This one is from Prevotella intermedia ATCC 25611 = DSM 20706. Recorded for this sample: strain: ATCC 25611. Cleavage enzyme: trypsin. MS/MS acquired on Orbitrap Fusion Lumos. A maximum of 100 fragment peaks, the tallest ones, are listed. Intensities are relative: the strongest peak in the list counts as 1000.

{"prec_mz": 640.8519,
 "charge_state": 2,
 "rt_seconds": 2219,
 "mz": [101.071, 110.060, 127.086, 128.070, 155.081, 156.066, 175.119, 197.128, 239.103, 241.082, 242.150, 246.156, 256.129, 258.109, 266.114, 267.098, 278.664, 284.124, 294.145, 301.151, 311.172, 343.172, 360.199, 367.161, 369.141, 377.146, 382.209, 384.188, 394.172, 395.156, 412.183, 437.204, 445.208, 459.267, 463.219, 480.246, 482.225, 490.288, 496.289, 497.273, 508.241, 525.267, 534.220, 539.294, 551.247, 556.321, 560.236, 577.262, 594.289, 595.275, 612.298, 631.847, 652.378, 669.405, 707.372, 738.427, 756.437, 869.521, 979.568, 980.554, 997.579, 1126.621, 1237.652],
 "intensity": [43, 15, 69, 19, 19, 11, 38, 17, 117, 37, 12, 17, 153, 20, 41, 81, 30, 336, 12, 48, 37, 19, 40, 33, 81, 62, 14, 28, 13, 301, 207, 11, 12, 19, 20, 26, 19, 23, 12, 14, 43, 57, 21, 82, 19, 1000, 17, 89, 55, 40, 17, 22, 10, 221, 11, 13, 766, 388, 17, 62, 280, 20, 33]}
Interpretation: [Delta:H(2)C(2)]-QEQLSIPVNAR, 45%; or [Delta:H(2)C(2)]-QEQISIPVNAR, 45%
Interpreted peaks (top candidate): 101.071: imm. Q, 127.086: a1, 155.081: b1, 175.119: y1, 197.128: int. PV, 242.150: int. QL, 246.156: y2, 256.129: a2, 258.109: int. EQ, 266.114: b2-H2O, 267.098: b2-NH3, 278.664: y5 2+, 284.124: b2, 311.172: int. PVN, 343.172: y3-NH3, 360.199: y3, 382.209: int. PVNA, 384.188: a3, 394.172: b3-H2O, 395.156: b3-NH3, 412.183: b3, 459.267: y4, 490.288: y9-H2O 2+, 497.273: a4, 508.241: b4-NH3, 525.267: b4, 539.294: y5-NH3, 556.321: y5, 594.289: b5-H2O, 595.275: b5-NH3, 612.298: b5, 631.847: precursor-H2O 2+, 652.378: y6-NH3, 669.405: y6, 707.372: b6-H2O, 738.427: y7-H2O, 756.437: y7, 869.521: y8, 979.568: y9-H2O, 980.554: y9-NH3, 997.579: y9, 1126.621: y10